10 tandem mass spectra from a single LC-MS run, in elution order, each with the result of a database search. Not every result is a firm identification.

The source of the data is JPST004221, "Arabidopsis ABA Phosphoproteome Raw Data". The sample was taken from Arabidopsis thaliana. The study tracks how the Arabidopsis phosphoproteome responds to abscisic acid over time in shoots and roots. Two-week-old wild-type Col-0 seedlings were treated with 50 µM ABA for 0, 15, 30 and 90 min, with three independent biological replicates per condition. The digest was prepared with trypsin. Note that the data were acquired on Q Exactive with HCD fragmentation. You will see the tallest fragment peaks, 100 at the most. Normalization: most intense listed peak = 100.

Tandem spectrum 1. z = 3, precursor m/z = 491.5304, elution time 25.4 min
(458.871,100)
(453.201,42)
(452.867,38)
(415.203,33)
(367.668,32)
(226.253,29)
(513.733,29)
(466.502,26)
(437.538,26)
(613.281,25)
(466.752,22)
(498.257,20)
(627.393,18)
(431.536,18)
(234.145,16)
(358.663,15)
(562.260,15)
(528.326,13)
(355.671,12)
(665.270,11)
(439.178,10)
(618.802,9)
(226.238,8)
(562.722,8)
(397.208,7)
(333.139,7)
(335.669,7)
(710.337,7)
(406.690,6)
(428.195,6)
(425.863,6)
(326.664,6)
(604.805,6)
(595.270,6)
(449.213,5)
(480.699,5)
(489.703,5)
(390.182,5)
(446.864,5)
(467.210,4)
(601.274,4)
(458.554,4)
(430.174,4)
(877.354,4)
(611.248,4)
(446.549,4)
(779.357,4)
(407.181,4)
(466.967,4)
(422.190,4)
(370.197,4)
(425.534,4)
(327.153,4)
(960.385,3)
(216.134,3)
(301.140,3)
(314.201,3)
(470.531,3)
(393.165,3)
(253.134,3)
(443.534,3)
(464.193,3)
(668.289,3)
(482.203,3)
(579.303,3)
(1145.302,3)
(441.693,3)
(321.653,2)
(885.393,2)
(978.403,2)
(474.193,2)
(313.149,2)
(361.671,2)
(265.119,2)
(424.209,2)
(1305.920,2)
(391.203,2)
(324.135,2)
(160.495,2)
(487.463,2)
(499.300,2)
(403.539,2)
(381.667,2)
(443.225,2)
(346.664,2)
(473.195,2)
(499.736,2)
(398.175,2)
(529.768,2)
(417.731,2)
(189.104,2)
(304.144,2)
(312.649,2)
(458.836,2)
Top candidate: M[Oxidation]RYES[Phospho]PDTYSK
Conf.: 0.99
Molecular formula: C59H90N15O25PS
Backbone bonds with an ion: 7 of 10
What each peak is:
y(2)-H2O 216.134
y(2) 234.145
b(2) 304.144
b(5)-H3PO4²⁺ 333.139
y(6)-H2O²⁺ 346.664
y(6)²⁺ 355.671
b(6)-H3PO4²⁺ 381.667
y(7)-H3PO4²⁺ 390.182
y(3) 397.208
int RYE 449.213
parent-H3PO4³⁺ 458.871
b(3) 467.210
b(8)-H3PO4²⁺ 489.703
y(4) 498.257
y(5)-H2O 595.270
y(5) 613.281
b(5)-H3PO4 665.270
y(6) 710.337
y(7)-H3PO4 779.357
b(7)-H3PO4 877.354
b(8)-H3PO4 978.403

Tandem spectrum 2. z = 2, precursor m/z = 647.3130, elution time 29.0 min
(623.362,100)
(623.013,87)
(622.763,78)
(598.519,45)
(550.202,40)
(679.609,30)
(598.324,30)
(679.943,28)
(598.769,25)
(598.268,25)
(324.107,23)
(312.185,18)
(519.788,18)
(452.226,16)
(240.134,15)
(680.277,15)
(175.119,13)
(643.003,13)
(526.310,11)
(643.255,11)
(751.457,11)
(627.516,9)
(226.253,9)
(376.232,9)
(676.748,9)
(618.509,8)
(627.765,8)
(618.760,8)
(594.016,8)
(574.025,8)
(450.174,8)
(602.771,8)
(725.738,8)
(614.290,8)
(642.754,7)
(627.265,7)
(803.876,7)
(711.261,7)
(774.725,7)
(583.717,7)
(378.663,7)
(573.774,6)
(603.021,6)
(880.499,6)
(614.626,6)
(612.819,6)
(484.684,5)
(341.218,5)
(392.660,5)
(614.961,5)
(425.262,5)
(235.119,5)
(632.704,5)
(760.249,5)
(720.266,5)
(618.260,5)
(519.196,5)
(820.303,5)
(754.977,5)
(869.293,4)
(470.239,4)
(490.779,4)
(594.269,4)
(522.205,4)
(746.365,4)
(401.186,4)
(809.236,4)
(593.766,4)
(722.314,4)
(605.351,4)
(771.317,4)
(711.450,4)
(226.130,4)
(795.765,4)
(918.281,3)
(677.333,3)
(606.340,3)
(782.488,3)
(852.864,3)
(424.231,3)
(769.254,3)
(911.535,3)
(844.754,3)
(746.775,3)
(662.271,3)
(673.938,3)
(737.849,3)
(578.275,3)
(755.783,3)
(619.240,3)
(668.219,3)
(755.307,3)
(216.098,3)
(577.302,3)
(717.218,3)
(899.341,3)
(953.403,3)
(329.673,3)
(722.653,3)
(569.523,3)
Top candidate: SQS[Phospho]EATLRPPK
Conf.: 0.70
Next best: S[Phospho]QSEATLRPPK [0.20]
What each peak is, taking the likeliest candidate:
b(2) 216.098
y(3) 341.218
y(9)-H3PO4²⁺ 490.779
parent-H3PO4²⁺ 598.324
y(6) 711.450
y(7) 782.488
y(8) 911.535
b(8) 953.403

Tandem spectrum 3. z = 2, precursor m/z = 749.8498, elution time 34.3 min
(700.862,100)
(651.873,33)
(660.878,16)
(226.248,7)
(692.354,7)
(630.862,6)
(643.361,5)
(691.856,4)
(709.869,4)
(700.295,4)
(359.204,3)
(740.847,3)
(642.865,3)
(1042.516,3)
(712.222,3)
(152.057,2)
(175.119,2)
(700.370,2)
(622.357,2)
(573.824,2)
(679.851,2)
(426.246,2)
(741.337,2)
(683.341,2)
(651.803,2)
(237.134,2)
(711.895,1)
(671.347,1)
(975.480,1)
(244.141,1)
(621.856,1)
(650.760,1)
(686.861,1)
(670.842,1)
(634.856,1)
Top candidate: SRS[Phospho]LPRPVS[Phospho]PSR
Conf.: 0.65
Next best: S[Phospho]RSLPRPVS[Phospho]PSR [0.20]
What each peak is, taking the likeliest candidate:
y(1) 175.119
b(2) 244.141
y(3) 359.204
b(4)-H3PO4 426.246
parent-H3PO4²⁺ 700.862
parent-H2O²⁺ 740.847
parent-NH3²⁺ 741.337
y(8) 975.480
b(9)-H3PO4 1042.516

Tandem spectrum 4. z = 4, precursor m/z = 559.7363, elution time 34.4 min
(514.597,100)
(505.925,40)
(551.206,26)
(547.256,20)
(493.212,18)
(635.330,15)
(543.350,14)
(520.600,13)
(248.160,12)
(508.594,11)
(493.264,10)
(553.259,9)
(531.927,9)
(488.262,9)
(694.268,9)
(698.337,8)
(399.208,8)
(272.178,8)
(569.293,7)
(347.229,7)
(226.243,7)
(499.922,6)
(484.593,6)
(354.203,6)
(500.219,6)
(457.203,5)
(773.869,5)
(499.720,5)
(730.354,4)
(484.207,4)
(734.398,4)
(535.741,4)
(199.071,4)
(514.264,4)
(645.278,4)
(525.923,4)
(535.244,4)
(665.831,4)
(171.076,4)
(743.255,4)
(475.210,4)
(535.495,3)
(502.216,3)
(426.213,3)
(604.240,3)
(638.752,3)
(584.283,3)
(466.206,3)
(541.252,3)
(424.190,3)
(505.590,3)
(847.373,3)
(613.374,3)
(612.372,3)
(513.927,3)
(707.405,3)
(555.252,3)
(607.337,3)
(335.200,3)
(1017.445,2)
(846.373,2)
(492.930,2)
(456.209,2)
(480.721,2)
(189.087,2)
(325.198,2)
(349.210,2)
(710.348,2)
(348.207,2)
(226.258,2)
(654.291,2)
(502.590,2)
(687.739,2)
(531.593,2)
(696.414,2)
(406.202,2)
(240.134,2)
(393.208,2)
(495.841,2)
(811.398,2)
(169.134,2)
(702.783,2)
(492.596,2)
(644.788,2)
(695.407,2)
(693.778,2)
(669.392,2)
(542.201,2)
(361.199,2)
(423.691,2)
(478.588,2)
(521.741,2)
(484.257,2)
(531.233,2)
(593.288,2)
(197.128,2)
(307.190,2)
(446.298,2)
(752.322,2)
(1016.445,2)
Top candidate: RPAYFVQS[Phospho]PSRDS[Phospho]HDGEK
Conf.: 0.60
Next best: RPAYFVQS[Phospho]PS[Phospho]RDSHDGEK [0.30]
What each peak is, taking the likeliest candidate:
b(3)-H2O 307.190
b(3) 325.198
b(4) 488.262
parent-H3PO4⁴⁺ 535.244
parent-H3PO4⁴⁺ iso1 535.495
parent-H3PO4⁴⁺ iso2 535.741
y(10)²⁺ 604.240
a(5) 607.337
b(5) 635.330
y(11)-H3PO4²⁺ 638.752
y(11)²⁺ 687.739
y(12)-H3PO4²⁺ 702.783
b(6) 734.398
y(12)-NH3²⁺ 743.255

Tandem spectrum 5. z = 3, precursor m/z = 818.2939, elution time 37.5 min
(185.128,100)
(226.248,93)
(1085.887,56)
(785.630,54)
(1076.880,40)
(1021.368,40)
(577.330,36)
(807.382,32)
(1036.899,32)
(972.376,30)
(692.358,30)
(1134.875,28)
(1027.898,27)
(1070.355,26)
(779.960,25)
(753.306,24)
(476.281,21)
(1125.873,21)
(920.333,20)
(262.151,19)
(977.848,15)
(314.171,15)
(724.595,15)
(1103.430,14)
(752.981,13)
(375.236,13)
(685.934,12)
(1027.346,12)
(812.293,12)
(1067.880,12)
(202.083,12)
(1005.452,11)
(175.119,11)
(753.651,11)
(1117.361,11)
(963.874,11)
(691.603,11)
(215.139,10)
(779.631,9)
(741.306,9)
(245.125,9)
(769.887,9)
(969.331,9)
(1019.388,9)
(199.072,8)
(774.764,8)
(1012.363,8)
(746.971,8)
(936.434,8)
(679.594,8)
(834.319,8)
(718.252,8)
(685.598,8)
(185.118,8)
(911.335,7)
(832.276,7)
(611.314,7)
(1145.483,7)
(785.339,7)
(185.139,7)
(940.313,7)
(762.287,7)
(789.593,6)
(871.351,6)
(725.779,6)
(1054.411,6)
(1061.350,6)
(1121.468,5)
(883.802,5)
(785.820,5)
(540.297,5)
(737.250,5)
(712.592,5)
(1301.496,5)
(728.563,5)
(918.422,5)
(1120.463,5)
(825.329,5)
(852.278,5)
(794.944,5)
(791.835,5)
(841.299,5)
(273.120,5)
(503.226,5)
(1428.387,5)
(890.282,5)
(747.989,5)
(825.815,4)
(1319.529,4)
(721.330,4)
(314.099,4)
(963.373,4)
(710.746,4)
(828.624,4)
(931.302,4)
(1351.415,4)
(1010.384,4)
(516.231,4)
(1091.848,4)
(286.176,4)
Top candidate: ALESDGDHNDT[Phospho]DS[Phospho]EDDTTLSR
Conf.: 0.99
Molecular formula: C88H139N27O51P2
Backbone bonds with an ion: 14 of 20
What each peak is:
y(1) 175.119
b(2) 185.128
int TL 215.139
y(2)-NH3 245.125
y(2) 262.151
a(3) 286.176
b(3) 314.171
y(3) 375.236
y(4) 476.281
y(9)-H3PO4²⁺ 503.226
b(5) 516.231
y(5) 577.330
y(6) 692.358
b(14)-H3PO4²⁺ 774.764
parent-H3PO4³⁺ 785.630
y(7) 807.382
parent-H2O³⁺ 812.293
b(8) 825.329
b(15)-H3PO4²⁺ 832.276
y(14)-H3PO4²⁺ 834.319
y(8)-H2O 918.422
y(16)-H3PO4²⁺ 920.333
y(8) 936.434
b(17)-H3PO4²⁺ 940.313
y(16)²⁺ 969.331
y(17)-H3PO4²⁺ 977.848
y(9)-H3PO4 1005.452
y(18)-H3PO4²⁺ 1021.368
b(10) 1054.411
y(18)-H2O²⁺ 1061.350
y(18)²⁺ 1070.355
y(19)-H3PO4²⁺ 1085.887
y(9) 1103.430
y(19)-H2O²⁺ 1125.873
y(19)²⁺ 1134.875
y(11)-H3PO4 1301.496

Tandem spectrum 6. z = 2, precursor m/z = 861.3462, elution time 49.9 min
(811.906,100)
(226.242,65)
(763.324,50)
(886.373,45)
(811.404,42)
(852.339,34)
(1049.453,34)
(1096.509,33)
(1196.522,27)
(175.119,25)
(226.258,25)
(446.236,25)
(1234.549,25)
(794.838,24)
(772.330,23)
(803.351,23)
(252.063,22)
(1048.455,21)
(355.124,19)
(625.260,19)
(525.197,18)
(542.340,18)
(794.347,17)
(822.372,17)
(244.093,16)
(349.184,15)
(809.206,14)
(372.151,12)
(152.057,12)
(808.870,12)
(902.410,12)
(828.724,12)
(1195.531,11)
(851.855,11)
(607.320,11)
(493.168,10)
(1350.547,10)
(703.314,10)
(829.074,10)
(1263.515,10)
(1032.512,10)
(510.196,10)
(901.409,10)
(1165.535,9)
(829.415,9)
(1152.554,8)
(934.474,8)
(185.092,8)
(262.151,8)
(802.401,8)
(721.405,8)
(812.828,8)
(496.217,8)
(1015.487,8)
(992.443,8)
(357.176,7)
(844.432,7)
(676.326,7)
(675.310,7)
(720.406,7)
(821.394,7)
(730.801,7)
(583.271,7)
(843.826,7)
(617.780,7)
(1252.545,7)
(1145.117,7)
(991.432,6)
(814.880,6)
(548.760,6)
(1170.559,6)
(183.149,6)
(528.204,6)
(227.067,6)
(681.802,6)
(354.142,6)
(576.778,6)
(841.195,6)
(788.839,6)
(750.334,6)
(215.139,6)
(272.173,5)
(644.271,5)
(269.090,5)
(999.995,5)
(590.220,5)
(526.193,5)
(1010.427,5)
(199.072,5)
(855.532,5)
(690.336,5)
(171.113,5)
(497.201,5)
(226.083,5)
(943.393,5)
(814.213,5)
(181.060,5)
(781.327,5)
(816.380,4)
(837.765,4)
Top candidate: QDQSS[Phospho]PINFEM[Oxidation]SSR
Conf.: 0.99
Molecular formula: C66H105N20O30PS
Backbone bonds with an ion: 11 of 13
What each peak is:
y(1) 175.119
b(2)-H2O 226.083
b(2)-NH3 227.067
b(2) 244.093
y(2) 262.151
y(3) 349.184
b(3)-H2O 354.142
b(3)-NH3 355.124
b(3) 372.151
y(4) 496.217
b(5)-H3PO4 528.204
y(9)²⁺ 548.760
y(10)-H3PO4²⁺ 583.271
y(5) 625.260
y(12)-H2O²⁺ 730.801
y(6) 772.330
y(7)-CH4SO 822.372
parent-H2O²⁺ 852.339
y(7) 886.373
y(9)-CH4SO 1032.512
y(9) 1096.509
y(10)-H3PO4 1165.535
y(10) 1263.515
y(11) 1350.547

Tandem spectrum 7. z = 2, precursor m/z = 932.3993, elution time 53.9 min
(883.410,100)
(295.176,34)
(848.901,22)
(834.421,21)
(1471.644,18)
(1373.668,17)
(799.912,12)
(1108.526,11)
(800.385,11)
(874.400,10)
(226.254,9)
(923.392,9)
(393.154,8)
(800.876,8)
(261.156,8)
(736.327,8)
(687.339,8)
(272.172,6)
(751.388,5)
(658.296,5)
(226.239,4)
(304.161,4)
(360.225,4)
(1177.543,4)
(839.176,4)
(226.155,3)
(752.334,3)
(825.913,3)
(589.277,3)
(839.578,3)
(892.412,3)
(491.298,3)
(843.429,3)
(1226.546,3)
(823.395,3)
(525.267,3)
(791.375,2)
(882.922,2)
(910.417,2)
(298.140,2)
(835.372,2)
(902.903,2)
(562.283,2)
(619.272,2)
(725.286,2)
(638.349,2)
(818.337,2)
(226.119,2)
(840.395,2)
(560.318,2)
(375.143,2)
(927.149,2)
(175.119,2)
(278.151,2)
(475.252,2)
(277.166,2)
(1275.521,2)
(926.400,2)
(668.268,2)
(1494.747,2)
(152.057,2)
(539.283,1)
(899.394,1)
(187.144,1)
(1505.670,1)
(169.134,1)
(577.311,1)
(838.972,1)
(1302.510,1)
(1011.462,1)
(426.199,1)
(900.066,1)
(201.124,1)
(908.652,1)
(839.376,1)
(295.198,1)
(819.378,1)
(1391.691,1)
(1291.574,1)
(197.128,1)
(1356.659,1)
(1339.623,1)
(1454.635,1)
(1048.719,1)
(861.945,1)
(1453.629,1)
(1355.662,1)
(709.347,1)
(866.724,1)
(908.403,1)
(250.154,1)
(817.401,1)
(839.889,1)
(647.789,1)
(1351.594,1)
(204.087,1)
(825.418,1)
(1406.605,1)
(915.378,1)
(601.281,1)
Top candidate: S[Phospho]PKPVS[Phospho]PTSNFSDVNK
Conf.: 0.99
Molecular formula: C74H120N20O32P2
Backbone bonds with an ion: 11 of 15
What each peak is:
int PV-CO 169.134
int PV 197.128
int PK 226.155
y(2) 261.156
b(3)-H3PO4 295.176
y(3) 360.225
b(3)-H2O 375.143
b(3) 393.154
y(4) 475.252
b(5)-H3PO4 491.298
y(5) 562.283
b(5) 589.277
b(6)-H3PO4 658.296
y(13)-H3PO4²⁺ 687.339
y(6) 709.347
y(13)²⁺ 736.327
y(14)-H3PO4²⁺ 751.388
y(14)-H2O²⁺ 791.375
y(15)-H3PO4²⁺ 799.912
y(7) 823.395
y(15)-H2O²⁺ 839.889
y(15)-NH3²⁺ 840.395
y(15)²⁺ 848.901
parent-H3PO4²⁺ 883.410
y(8)-H2O 892.412
y(8) 910.417
parent-H2O²⁺ 923.392
y(10) 1108.526
y(11)-H3PO4 1177.543
y(11) 1275.521
b(12)-H3PO4 1291.574
b(11) 1302.510
y(13)-H3PO4 1373.668
b(13)-H3PO4 1406.605
y(13)-H2O 1453.629
y(13)-H2O iso1 1454.635
y(13) 1471.644
b(14)-H3PO4 1505.670

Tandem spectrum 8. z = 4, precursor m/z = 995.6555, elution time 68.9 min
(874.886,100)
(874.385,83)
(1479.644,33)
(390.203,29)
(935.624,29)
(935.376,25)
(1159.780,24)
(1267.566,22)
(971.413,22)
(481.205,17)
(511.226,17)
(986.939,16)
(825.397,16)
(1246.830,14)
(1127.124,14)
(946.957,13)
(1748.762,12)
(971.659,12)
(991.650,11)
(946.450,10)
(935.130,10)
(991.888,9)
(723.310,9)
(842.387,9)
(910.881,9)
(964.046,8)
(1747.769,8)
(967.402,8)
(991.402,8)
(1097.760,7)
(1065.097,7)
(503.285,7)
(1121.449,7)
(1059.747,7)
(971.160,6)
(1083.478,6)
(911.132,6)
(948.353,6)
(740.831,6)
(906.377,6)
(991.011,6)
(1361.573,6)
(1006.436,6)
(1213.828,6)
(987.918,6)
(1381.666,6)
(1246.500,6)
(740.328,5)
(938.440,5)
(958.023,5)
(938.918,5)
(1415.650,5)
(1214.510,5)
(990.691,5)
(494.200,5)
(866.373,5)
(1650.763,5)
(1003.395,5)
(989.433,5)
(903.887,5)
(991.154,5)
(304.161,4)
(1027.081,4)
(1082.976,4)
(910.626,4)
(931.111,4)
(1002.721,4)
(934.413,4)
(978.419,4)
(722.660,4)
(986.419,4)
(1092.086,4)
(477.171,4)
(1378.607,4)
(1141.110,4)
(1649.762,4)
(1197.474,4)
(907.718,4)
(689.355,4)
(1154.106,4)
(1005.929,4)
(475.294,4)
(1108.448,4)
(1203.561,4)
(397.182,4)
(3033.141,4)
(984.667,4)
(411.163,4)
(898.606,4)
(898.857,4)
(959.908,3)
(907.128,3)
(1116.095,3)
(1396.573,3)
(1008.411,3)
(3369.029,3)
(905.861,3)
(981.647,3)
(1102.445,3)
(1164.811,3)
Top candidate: IEFLGENGDDAGS[Phospho]GEEDTKEANNESEEVEDKEEER
Conf.: 0.85
Next best: another sequence or form [0.15]
Molecular formula: C156H240N43O77P
Backbone bonds with an ion: 11 of 34
What each peak is:
y(2) 304.161
b(3) 390.203
a(4) 475.294
b(4) 503.285
b(6) 689.355
y(15)²⁺ 903.887
y(7) 934.413
y(33)⁴⁺ 935.130
y(33)⁴⁺ iso1 935.376
y(33)⁴⁺ iso2 935.624
y(16)-NH3²⁺ 959.908
y(25)³⁺ 964.046
parent-H3PO4⁴⁺ 971.160
parent-H3PO4⁴⁺ iso1 971.413
parent-H3PO4⁴⁺ iso2 971.659
parent-H2O⁴⁺ 991.154
parent-NH3⁴⁺ 991.402
parent-NH3⁴⁺ iso1 991.650
y(28)³⁺ 1059.747
y(18)²⁺ 1082.976
y(18)²⁺ iso1 1083.478
y(29)³⁺ 1097.760
y(31)³⁺ 1159.780
y(32)³⁺ 1197.474
y(33)³⁺ 1246.500
y(33)³⁺ iso1 1246.830
y(11)-NH3 1361.573
y(11) 1378.607
y(25)-H3PO4²⁺ 1396.573

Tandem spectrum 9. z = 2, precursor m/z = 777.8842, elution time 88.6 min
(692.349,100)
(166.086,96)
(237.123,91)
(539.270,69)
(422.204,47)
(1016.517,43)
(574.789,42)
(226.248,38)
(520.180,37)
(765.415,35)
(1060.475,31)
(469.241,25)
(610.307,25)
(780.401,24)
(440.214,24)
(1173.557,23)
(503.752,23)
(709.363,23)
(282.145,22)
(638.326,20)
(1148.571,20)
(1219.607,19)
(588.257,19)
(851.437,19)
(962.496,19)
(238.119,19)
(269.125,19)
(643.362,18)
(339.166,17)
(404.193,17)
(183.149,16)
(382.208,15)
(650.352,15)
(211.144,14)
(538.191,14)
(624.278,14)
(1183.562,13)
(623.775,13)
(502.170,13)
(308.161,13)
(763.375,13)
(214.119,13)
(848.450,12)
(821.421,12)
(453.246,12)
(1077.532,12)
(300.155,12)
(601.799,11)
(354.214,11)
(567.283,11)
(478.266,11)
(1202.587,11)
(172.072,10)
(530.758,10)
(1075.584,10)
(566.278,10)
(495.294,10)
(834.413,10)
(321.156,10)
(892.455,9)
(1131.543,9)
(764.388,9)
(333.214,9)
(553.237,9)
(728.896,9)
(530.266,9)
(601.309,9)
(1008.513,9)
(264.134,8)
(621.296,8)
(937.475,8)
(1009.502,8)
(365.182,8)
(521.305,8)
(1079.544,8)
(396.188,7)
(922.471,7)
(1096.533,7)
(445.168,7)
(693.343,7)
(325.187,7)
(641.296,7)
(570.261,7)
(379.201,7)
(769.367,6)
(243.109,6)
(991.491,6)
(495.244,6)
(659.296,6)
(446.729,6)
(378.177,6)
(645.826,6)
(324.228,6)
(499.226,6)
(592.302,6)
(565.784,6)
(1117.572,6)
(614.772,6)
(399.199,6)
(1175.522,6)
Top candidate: GNPLLNT[Phospho]PTSFSVK
Conf.: 0.98
Molecular formula: C66H108N17O24P
Backbone bonds with an ion: 6 of 13
What each peak is:
b(2) 172.072
b(3) 269.125
int PLL 324.228
int NPL 325.187
y(3) 333.214
a(4) 354.214
b(4)-NH3 365.182
b(4) 382.208
b(5)-NH3 478.266
b(5) 495.294
y(12)-H3PO4²⁺ 643.362
y(6)-H2O 650.352
y(12)²⁺ 692.349
parent-H3PO4²⁺ 728.896
y(7) 765.415
parent-NH3²⁺ 769.367
y(8)-H3PO4 848.450
y(9)-H3PO4 962.496
y(9) 1060.475
y(10)-H3PO4 1075.584
y(10) 1173.557

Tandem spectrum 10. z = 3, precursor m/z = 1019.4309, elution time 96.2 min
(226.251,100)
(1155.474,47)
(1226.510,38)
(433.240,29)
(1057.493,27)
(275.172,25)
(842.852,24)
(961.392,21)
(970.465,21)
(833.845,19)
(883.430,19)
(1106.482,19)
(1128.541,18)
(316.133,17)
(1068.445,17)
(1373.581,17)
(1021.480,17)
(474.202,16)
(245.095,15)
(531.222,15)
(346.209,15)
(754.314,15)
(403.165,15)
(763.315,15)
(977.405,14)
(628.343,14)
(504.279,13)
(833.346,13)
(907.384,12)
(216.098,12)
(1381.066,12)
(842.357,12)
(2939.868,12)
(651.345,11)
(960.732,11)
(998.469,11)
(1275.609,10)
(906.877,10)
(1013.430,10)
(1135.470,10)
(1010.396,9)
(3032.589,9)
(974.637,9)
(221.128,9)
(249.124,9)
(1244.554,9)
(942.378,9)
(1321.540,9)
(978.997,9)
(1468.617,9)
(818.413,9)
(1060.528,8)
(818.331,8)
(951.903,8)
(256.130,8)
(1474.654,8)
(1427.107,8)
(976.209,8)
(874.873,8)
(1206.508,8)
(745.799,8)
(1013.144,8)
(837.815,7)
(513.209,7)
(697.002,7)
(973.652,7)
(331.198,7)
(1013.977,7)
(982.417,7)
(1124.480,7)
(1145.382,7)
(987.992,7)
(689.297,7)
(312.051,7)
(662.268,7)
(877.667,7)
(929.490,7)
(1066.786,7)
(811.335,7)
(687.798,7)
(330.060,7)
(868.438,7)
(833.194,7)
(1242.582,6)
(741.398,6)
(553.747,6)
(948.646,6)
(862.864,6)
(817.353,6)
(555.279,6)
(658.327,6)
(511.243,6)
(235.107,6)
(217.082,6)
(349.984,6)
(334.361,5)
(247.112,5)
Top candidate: SAPM[Oxidation]ASQSNSSAADFNTFASSYS[Phospho]FASAAGK
Conf.: 0.95
Molecular formula: C126H187N34O51PS
Backbone bonds with an ion: 18 of 29
What each peak is:
b(3) 256.130
y(3) 275.172
int APM[Oxidation] 316.133
y(4) 346.209
b(4) 403.165
y(5) 433.240
b(5) 474.202
y(6) 504.279
int PM[Oxidation]ASQ 531.222
y(7) 651.345
b(7) 689.297
y(9)-H3PO4 883.430
y(10)-H3PO4 970.465
b(10) 977.405
parent-H2O³⁺ 1013.430
y(11)-H3PO4 1057.493
y(10) 1068.445
y(12)-H3PO4 1128.541
b(12) 1135.470
y(11) 1155.474
b(13) 1206.508
y(12) 1226.510
y(13)-H3PO4 1275.609
b(14) 1321.540
y(13) 1373.581
b(15) 1468.617